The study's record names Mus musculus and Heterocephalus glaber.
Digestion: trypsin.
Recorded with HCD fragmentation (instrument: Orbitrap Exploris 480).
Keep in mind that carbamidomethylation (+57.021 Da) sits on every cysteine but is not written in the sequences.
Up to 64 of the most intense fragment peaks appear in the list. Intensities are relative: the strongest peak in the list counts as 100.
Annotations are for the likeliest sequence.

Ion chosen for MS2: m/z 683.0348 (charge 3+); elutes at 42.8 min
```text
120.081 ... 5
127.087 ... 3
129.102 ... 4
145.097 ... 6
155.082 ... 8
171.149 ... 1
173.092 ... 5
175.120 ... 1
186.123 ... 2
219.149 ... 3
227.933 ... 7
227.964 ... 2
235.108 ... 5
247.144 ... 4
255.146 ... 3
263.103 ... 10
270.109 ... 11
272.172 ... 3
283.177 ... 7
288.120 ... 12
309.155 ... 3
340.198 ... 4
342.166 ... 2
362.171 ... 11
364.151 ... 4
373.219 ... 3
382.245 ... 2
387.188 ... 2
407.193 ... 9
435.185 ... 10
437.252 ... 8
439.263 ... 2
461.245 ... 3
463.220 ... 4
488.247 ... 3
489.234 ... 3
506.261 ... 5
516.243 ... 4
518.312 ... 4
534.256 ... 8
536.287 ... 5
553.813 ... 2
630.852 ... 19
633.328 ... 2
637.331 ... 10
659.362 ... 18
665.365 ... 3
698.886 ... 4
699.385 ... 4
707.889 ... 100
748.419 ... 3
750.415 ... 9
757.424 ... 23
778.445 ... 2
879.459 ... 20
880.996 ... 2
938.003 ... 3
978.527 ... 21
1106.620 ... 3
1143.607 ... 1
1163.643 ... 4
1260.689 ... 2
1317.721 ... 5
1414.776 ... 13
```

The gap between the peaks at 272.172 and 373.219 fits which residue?
That is a gap of 101.047, so it matches threonine (T) (residue mass 101.048).

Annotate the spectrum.
y(1) +R (175.120); y(2) +P (272.172); y(3) +T (373.219); y(4) +Y (536.287); y(5) +T (637.331); y(6) +I (750.415); y(7) +E (879.459); y(8) +V (978.527); y(9) +K (1106.620); y(9)(2+) (553.813); y(10) +G (1163.643); y(11) +P (1260.689); y(11)(2+) (630.852); y(12) +G (1317.721); y(12)(2+) (659.362); y(13) +P (1414.776); y(13)(2+) (707.889); y(14)(2+) +V (757.424); y(17)(2+) +DFV (938.003); b(2) +AT (173.092); b(3) +D (288.120); b(4) +F (435.185); b(5) +V (534.256); b(6) +V (633.328); y(2)-17 (255.146); y(13)-18(2+) (698.886); y(14)-18(2+) (748.419); b(2)-18 (155.082); b(3)-18 (270.109); b(5)-18 (516.243); a(2) (145.097); a(4) (407.193); a(5) (506.261); GK internal (186.123); FV-28 internal (219.149); DF-28 internal (235.108); FV internal (247.144); DF internal (263.103); PGK internal (283.177); PGPG internal (309.155); GPGK internal (340.198); DFV internal (362.171); TDF internal (364.151); PGKV internal (382.245); PGPGK internal (437.252); TDFV internal (463.220); F immonium (120.081); y(13)-18(2+) iso1 (699.385)

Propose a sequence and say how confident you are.
ATDFVVPGPGKVEITYTPR
Confidence: almost certain

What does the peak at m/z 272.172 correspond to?
The ion at m/z 272.172 is y(2), corresponding to the last 2 residues (PR), charge 1+.

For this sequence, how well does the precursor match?
The theoretical m/z is 683.0335, which gives an error of +1.9 ppm.